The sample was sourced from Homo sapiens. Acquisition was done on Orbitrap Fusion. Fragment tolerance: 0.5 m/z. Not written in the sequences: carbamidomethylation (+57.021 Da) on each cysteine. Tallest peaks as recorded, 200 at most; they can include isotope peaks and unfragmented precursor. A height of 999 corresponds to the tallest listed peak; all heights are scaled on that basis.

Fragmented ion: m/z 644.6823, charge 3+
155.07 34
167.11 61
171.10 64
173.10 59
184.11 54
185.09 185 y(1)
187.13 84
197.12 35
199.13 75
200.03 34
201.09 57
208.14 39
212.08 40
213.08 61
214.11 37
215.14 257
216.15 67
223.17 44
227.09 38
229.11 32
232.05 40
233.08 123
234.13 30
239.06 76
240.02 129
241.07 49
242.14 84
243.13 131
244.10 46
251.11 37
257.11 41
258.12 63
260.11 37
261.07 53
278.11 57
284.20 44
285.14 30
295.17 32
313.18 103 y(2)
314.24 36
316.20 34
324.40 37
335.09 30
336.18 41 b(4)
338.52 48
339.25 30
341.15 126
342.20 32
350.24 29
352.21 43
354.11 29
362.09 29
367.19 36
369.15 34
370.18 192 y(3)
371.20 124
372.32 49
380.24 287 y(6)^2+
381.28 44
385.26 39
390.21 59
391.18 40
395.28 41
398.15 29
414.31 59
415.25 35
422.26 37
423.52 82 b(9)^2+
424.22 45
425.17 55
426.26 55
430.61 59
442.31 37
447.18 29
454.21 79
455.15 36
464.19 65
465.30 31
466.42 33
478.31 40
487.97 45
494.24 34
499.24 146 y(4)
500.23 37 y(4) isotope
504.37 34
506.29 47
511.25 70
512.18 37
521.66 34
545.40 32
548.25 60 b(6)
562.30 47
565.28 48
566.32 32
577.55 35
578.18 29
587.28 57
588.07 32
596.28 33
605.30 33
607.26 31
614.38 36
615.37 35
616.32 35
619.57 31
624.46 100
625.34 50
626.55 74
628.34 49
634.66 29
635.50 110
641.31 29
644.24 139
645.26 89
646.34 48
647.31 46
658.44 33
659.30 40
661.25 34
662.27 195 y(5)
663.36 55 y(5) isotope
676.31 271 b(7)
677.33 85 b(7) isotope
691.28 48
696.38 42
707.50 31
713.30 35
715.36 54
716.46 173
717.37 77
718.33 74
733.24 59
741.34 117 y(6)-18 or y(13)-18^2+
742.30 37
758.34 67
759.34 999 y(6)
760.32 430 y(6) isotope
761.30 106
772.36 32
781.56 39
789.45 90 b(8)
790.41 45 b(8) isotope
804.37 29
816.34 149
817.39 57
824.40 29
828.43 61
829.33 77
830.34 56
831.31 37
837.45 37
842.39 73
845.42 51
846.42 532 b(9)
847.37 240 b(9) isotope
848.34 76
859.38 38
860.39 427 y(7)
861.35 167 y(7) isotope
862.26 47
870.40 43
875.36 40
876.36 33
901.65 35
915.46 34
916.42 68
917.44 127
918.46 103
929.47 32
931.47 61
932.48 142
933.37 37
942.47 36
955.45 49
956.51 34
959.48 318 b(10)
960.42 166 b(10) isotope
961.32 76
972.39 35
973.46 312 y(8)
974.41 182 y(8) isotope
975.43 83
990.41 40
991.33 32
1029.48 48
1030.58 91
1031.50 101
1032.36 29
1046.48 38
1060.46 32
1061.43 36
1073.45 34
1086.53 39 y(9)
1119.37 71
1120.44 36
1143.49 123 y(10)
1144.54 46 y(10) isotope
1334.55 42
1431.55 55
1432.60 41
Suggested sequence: AGAK(+8.01)PDQIGIITPYEGQR(+10.01)
P(correct): 0.99
Chemical formula: C72[13C]12H136N18[15N]6O27
Monoisotopic mass: 1931.0231 Da
Precursor mass error: +1.0 ppm
Measured neutral mass: 1931.025 Da
Residues the ladder does not order: A1-K4, P5-D6